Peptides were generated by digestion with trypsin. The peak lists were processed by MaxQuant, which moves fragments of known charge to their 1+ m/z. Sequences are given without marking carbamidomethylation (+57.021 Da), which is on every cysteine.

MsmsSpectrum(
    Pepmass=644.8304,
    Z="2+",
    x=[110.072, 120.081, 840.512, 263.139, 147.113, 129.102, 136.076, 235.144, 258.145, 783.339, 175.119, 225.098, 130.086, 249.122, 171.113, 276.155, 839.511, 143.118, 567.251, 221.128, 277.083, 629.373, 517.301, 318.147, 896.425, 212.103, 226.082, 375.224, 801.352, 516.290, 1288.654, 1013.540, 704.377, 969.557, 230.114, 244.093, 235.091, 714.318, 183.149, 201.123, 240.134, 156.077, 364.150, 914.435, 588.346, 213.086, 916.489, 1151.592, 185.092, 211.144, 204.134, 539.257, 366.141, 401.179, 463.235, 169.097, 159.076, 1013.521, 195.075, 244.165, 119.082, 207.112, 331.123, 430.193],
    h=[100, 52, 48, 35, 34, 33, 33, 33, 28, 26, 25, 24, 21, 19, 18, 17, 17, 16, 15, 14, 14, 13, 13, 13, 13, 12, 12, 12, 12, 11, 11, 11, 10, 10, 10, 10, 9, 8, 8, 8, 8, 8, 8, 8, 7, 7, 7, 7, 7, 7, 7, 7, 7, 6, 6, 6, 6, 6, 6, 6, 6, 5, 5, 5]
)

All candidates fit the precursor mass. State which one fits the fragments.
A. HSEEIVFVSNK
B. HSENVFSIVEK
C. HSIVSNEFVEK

B, that is, HSENVFSIVEK.

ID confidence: 0.99
Ions assigned:
ion	m/z
y1 +K	147.113
y2 +E	276.155
y3 +V	375.224
y10	1151.592
b2 +HS	225.098
b5 +ENV	567.251
b6 +F	714.318
b7 +S	801.352
b7(2+)	401.179
b8 +I	914.435
y1-H2O	129.102
y1-NH3	130.086
y2-H2O	258.145
b7-H2O	783.339
b8-H2O	896.425
a5	539.257
parent	1288.654
internal SEN	331.123
internal SENV	430.193
immonium H	110.072
immonium F	120.081